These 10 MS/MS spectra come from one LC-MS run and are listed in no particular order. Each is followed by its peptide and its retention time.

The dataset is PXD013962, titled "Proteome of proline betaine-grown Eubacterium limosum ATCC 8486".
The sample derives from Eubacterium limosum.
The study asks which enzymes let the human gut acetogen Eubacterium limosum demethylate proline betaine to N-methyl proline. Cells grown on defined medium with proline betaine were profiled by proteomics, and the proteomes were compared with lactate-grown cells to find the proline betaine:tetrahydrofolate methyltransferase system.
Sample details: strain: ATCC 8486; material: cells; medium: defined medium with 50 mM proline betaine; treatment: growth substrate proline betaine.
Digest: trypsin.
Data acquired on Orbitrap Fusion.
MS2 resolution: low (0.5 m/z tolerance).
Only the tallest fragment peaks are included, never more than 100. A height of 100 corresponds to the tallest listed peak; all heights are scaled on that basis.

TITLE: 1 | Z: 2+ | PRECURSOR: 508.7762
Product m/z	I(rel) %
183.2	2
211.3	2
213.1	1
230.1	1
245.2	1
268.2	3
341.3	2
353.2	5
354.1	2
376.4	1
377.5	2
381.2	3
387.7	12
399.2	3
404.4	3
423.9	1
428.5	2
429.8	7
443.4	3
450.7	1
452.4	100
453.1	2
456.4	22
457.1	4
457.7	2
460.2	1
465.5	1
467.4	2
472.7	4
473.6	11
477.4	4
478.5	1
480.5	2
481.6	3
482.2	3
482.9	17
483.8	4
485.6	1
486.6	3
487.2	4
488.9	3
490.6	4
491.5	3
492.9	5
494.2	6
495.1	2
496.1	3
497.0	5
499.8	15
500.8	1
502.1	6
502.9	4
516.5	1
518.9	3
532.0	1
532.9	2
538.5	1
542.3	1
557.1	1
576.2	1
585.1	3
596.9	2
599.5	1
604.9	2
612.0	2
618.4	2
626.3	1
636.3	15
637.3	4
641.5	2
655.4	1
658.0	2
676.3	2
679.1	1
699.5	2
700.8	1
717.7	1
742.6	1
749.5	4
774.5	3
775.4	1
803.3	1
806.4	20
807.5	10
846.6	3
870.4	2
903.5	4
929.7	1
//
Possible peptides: {"LPGIMETQK": "99%"}
Ions assigned:
636.3 y5
749.5 y6
806.4 y7
903.5 y8
452.4 y8++
211.3 b2
268.2 b3
381.2 b4
487.2 y4-H2O
618.4 y5-H2O
494.2 b5-H2O
499.8 p-H2O++
495.1 b5-H2O isotope
637.3 y5 isotope
807.5 y7 isotope
tR = 23.3 min

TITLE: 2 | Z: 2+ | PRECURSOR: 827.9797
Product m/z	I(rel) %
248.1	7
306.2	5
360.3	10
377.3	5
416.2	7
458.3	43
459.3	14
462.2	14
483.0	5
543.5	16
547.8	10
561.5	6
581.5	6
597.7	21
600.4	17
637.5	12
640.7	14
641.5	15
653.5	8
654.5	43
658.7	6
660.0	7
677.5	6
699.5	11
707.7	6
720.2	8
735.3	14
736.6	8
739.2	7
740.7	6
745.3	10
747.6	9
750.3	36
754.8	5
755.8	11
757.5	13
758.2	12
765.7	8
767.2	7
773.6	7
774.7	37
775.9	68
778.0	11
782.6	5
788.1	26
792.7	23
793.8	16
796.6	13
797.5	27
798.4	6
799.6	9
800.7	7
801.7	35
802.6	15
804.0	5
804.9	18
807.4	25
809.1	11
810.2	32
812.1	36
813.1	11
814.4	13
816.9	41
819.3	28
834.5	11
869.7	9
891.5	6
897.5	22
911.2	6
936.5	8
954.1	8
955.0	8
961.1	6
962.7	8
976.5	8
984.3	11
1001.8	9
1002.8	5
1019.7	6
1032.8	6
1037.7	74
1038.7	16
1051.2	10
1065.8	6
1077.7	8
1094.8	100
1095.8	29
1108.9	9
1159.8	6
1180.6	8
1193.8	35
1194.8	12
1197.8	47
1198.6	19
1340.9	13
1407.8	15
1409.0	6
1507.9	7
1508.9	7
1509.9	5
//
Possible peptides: {"GVTGFVGPASKPVPLTK": "99%"}
Ions assigned:
248.1 y2
458.3 y4
654.5 y6
782.6 y7
869.7 y8
1037.7 y10
1094.8 y11
547.8 y11++
1193.8 y12
597.7 y12++
1340.9 y13
699.5 y14++
750.3 y15++
799.6 y16++
462.2 b5
561.5 b6
1197.8 b13
1407.8 b15
1508.9 b16
637.5 y6-NH3
1019.7 y10-H2O
1077.7 y11-NH3
600.4 b7-H2O
1180.6 b13-NH3
819.3 p-H2O++
459.3 y4 isotope
1038.7 y10 isotope
1095.8 y11 isotope
1194.8 y12 isotope
1198.6 b13 isotope
1509.9 b16 isotope
tR = 25.0 min

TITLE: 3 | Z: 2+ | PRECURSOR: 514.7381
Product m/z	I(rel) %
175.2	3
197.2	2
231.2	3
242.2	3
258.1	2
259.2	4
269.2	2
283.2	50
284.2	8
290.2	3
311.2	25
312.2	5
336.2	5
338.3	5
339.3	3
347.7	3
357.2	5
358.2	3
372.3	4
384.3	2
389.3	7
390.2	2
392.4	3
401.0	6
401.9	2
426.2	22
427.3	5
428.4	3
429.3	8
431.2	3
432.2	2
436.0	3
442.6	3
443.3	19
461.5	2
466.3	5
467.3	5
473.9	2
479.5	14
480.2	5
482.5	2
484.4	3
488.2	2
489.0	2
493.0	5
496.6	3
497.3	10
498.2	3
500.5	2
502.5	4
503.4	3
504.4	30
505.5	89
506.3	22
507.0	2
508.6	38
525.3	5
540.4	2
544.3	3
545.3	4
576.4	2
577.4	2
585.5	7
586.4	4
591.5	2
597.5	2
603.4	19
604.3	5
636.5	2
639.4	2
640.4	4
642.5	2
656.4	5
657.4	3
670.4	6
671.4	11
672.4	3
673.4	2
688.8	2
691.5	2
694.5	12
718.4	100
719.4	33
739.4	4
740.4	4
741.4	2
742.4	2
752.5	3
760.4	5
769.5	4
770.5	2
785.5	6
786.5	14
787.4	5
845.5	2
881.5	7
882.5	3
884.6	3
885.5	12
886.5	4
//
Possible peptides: {"FYDVDVDR": "99%"}
Ions assigned:
175.2 y1
290.2 y2
389.3 y3
504.4 y4
603.4 y5
718.4 y6
881.5 y7
311.2 b2
426.2 b3
525.3 b4
640.4 b5
739.4 b6
283.2 a2
497.3 a4
505.5 p-H2O++
390.2 y3 isotope
427.3 b3 isotope
604.3 y5 isotope
719.4 y6 isotope
882.5 y7 isotope
tR = 24.4 min

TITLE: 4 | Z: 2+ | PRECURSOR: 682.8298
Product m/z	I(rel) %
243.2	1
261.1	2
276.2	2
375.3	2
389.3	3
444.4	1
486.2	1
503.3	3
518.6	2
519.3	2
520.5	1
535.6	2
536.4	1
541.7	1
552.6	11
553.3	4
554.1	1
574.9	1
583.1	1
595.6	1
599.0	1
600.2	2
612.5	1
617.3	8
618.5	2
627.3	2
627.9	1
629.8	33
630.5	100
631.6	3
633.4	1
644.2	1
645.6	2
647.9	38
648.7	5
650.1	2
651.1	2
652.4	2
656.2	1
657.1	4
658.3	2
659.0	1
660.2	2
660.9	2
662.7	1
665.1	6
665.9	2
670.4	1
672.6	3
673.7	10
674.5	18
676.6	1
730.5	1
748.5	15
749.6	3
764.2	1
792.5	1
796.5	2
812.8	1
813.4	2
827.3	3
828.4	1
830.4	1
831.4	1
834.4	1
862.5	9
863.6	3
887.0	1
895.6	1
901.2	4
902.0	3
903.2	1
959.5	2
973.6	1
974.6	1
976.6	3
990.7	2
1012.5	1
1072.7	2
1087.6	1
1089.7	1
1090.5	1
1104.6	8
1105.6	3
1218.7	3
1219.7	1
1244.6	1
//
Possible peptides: {"MENQNPVYLEK": "99%"}
Ions assigned:
276.2 y2
389.3 y3
748.5 y6
862.5 y7
990.7 y8
1104.6 y9
261.1 b2
503.3 b4
617.3 b5
976.6 b8
1218.7 b10
959.5 b8-NH3
552.6 y9++ or y4
673.7 p-H2O++
618.5 b5 isotope
749.6 y6 isotope
863.6 y7 isotope
1105.6 y9 isotope
1219.7 b10 isotope
tR = 22.2 min

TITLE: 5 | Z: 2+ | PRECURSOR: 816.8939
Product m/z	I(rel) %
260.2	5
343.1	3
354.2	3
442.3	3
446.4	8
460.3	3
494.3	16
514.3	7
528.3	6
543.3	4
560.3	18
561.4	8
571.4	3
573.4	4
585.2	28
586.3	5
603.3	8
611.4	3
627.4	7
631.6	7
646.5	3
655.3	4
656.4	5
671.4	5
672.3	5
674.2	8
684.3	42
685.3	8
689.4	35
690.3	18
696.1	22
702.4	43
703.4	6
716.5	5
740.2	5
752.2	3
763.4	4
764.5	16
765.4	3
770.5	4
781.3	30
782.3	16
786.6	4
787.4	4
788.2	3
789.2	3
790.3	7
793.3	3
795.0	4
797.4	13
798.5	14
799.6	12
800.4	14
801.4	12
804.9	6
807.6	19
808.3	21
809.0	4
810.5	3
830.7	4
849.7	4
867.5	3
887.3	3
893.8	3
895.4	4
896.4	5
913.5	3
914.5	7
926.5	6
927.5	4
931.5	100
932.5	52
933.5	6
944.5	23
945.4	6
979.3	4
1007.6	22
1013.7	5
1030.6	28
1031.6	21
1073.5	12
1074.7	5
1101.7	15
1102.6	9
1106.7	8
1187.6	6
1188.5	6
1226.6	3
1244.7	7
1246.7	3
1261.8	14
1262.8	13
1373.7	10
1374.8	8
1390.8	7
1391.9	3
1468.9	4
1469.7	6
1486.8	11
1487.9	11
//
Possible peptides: {"EIEC(cam)AVLEENGEIK": "99%"}
Ions assigned:
260.2 y2
446.4 y4
560.3 y5
689.4 y6
931.5 y8
1030.6 y9
1101.7 y10
1261.8 y11
1390.8 y12
696.1 y12++
603.3 b5
702.4 b6
944.5 b8
1073.5 b9
1187.6 b10
543.3 y5-NH3
671.4 y6-H2O
800.4 y7-H2O
913.5 y8-H2O
914.5 y8-NH3
354.2 b3-H2O
514.3 b4-H2O
585.2 b5-H2O
684.3 b6-H2O
797.4 b7-H2O
926.5 b8-H2O
1226.6 b11-H2O
1469.7 b13-NH3
1373.7 b12 or y12-NH3
1486.8 b13 or y13-NH3
561.4 y5 isotope
586.3 b5-H2O isotope
685.3 b6-H2O isotope
690.3 y6 isotope
703.4 b6 isotope
927.5 b8-H2O isotope
932.5 y8 isotope
945.4 b8 isotope
1031.6 y9 isotope
1074.7 b9 isotope
1102.6 y10 isotope
1188.5 b10 isotope
1262.8 y11 isotope
1391.9 y12 isotope
tR = 27.1 min

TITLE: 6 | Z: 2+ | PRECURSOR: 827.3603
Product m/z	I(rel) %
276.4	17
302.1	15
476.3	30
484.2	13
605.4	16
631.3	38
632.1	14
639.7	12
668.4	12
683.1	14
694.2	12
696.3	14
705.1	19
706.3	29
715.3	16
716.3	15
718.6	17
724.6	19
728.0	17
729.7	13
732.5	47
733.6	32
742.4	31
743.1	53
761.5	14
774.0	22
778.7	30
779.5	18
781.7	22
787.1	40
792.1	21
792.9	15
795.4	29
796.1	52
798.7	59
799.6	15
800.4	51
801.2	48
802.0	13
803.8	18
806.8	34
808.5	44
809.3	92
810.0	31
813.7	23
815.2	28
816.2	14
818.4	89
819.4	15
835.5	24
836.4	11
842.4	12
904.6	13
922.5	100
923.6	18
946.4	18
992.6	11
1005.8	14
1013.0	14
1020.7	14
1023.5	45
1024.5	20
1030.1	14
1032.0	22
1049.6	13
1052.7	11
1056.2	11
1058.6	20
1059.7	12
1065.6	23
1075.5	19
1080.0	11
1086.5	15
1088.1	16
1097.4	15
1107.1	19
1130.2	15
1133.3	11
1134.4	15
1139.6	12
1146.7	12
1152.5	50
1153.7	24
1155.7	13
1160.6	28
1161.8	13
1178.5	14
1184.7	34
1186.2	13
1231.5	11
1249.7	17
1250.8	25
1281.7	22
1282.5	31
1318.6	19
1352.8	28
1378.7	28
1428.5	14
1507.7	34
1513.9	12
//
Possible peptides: {"AVMAEETSETEAEEK": "99%"}
Ions assigned:
276.4 y2
476.3 y4
605.4 y5
706.3 y6
835.5 y7
922.5 y8
1023.5 y9
1152.5 y10
1281.7 y11
742.4 y13++
792.1 y14++
631.3 b6
1049.6 b10
1178.5 b11
1249.7 b12
1378.7 b13
1507.7 b14
484.2 b5-H2O
1160.6 b11-H2O
1231.5 b12-H2O
818.4 p-H2O++
632.1 b6 isotope
836.4 y7 isotope
923.6 y8 isotope
1024.5 y9 isotope
1153.7 y10 isotope
tR = 20.6 min

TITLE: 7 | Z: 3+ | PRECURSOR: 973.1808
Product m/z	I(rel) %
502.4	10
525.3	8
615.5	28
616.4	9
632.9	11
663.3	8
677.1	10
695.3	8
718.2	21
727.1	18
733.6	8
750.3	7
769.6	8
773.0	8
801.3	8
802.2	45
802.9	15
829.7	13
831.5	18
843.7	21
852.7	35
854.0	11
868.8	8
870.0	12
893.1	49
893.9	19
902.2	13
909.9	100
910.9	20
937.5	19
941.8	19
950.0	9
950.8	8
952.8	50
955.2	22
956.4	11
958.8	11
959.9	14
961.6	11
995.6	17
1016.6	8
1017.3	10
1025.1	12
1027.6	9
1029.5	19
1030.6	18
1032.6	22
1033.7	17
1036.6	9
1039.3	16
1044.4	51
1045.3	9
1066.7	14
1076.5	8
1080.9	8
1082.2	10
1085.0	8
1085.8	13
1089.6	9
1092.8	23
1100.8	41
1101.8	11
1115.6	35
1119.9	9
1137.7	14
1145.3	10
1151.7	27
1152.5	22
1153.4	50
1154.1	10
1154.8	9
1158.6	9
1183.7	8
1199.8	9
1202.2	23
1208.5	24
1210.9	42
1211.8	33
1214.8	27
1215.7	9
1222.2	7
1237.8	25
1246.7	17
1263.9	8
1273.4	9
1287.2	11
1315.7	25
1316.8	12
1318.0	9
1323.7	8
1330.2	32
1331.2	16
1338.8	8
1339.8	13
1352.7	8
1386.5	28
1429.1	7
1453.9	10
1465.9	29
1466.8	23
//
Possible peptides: {"IEALAGGHGMVNMAIHTVANVITDELLK": "99%"}
Ions assigned:
502.4 y4
831.5 y7
1115.6 y10
1214.8 y11
1315.7 y12
941.8 y17++
1085.0 y20++
1153.4 y21++
1210.9 y23++
1036.6 b11
1352.7 b14
677.1 b14++
1465.9 b15
733.6 b15++
802.2 b16++
852.7 b17++
902.2 b18++
1100.8 b22++
1208.5 b24++
1273.4 b25++
1386.5 b27++
937.5 b10 or b19++
1044.4 b21++ or y9
1215.7 y11 isotope
1316.8 y12 isotope
1466.8 b15 isotope
tR = 47.0 min

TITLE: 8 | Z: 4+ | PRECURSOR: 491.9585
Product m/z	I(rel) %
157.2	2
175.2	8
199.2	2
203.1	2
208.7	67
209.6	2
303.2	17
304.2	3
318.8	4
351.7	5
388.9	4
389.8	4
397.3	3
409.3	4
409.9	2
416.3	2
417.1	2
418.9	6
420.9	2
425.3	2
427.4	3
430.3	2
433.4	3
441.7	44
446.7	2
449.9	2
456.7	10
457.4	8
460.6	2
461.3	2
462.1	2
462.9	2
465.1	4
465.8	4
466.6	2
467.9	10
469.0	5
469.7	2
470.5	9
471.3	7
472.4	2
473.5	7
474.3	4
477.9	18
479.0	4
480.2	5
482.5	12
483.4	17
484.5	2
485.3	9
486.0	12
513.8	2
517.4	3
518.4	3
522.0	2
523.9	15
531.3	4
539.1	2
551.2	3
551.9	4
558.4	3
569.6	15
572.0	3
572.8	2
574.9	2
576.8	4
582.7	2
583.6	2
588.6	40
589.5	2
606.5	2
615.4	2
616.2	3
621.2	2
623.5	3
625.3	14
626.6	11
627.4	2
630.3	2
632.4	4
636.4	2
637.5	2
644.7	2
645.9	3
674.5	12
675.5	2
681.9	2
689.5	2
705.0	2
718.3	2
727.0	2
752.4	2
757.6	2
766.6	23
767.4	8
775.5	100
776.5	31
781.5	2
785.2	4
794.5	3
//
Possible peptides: {"SDGHC(cam)C(cam)FFHDNGDIKR": "99%"}
Ions assigned:
175.2 y1
303.2 y2
416.3 y3
208.7 y3++
477.9 y8++
625.3 y10++
470.5 y11+++
523.9 y12+++
569.6 y13+++
203.1 b2
397.3 b4
775.5 b13++
766.6 b13-H2O++
588.6 y5 or y14+++
tR = 20.0 min

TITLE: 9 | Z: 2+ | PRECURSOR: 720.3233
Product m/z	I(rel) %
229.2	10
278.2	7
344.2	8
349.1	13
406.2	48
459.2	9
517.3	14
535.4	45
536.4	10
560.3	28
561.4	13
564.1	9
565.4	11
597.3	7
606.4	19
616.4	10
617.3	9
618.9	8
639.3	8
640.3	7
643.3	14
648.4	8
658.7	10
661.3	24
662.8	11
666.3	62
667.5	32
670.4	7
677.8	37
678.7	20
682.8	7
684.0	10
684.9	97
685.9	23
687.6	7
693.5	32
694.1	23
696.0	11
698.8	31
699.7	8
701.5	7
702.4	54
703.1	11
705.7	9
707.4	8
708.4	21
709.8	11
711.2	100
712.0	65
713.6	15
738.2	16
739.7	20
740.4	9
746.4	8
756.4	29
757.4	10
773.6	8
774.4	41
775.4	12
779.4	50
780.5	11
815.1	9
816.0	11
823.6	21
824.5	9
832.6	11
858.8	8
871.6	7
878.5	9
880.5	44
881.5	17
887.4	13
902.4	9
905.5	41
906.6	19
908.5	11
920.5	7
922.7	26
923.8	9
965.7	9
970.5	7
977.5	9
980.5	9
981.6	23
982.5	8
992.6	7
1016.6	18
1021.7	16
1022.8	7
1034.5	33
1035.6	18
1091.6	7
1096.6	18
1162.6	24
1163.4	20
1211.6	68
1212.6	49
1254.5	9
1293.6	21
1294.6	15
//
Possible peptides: {"DIDDTTLMEGAMK": "99%"}
Ions assigned:
278.2 y2
349.1 y3
406.2 y4
535.4 y5
666.3 y6
779.4 y7
880.5 y8
981.6 y9
1096.6 y10
1211.6 y11
606.4 y11++
229.2 b2
344.2 b3
459.2 b4
560.3 b5
661.3 b6
774.4 b7
905.5 b8
1034.5 b9
1091.6 b10
1162.6 b11
1293.6 b12
517.3 y5-H2O
648.4 y6-H2O
597.3 y11-H2O++
643.3 b6-H2O
756.4 b7-H2O
887.4 b8-H2O
746.4 a7
711.2 p-H2O++
536.4 y5 isotope
561.4 b5 isotope
757.4 b7-H2O isotope
775.4 b7 isotope
780.5 y7 isotope
881.5 y8 isotope
906.6 b8 isotope
982.5 y9 isotope
1035.6 b9 isotope
1163.4 b11 isotope
1212.6 y11 isotope
1294.6 b12 isotope
tR = 29.8 min

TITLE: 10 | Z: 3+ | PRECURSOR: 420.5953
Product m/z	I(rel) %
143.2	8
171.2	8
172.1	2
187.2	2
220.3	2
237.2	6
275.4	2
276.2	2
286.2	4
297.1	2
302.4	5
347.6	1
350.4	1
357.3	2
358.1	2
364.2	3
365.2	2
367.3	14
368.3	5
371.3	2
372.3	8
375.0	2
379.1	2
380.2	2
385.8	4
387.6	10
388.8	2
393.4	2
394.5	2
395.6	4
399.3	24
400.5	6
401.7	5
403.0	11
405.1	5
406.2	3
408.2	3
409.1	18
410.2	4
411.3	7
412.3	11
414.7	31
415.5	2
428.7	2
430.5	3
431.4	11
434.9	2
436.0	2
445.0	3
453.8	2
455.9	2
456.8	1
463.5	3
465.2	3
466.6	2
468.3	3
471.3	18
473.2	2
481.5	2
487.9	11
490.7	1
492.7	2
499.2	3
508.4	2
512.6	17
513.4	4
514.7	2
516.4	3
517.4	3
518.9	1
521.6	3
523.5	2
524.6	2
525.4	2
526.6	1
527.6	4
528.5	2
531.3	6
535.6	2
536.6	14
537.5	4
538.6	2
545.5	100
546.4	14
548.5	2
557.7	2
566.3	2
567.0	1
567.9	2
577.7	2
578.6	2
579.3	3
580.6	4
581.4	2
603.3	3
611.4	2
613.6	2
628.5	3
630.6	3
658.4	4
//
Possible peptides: {"GLDIFKLTPKK": "99%"}
Ions assigned:
372.3 y3
431.4 y7++
487.9 y8++
545.5 y9++
171.2 b2
286.2 b3
399.3 b4
536.6 y9-H2O++
414.7 p-H2O+++
400.5 b4 isotope
tR = 26.7 min